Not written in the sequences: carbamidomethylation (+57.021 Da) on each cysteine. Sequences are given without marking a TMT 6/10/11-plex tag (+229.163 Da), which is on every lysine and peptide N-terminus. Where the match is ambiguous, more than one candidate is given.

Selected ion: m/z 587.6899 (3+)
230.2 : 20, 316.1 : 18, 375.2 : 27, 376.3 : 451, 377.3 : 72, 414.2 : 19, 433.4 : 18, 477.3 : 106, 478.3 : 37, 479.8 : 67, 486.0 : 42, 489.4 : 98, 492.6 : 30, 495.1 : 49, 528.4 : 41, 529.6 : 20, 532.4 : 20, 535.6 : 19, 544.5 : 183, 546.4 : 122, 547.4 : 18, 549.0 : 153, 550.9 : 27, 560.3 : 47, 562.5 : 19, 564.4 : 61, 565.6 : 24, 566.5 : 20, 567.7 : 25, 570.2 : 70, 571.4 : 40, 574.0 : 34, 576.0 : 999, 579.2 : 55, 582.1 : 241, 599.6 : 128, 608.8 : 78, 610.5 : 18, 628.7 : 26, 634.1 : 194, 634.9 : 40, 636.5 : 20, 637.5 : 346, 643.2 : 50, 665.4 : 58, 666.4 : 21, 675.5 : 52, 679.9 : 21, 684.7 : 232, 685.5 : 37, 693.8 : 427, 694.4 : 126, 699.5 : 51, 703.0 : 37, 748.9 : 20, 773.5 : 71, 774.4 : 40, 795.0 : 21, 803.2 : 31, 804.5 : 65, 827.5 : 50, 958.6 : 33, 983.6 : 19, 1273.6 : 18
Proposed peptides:
* ALEMVPLLTSTK, probability 99%
Modifications: only the fixed ones
Error: -2.5 ppm
Intensity explained: 48%
Bonds covered: 7 of 11
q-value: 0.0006
From protein: Kinetochore-associated protein 1 (KNTC1, P50748)
Residues the ladder does not order: A1-M4, P6-L7
Fragment matches:
* 376.3 = y_1
* 377.3 = y_1 M+1
* 477.3 = y_2
* 478.3 = y_2 M+1
* 495.1 = y_7^2
* 544.5 = y_8^2
* 546.4 = y_3-H2O
* 547.4 = y_3-H2O M+1
* 549.0 = b_8^2
* 564.4 = y_3
* 565.6 = y_3 M+1
* 582.1 = p-H2O^3
* 599.6 = b_9^2
* 634.1 = b_10-H2O^2
* 665.4 = y_4
* 666.4 = y_4 M+1
* 684.7 = b_11-H2O^2
* 693.8 = b_11^2
* 773.5 = b_5
* 774.4 = b_5 M+1
* 983.6 = b_7

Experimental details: The analysed material came from Homo sapiens. Digest: trypsin. Run on Orbitrap Fusion Lumos, fragmented with CID. Low-resolution MS/MS; allow 0.5 m/z on fragment masses.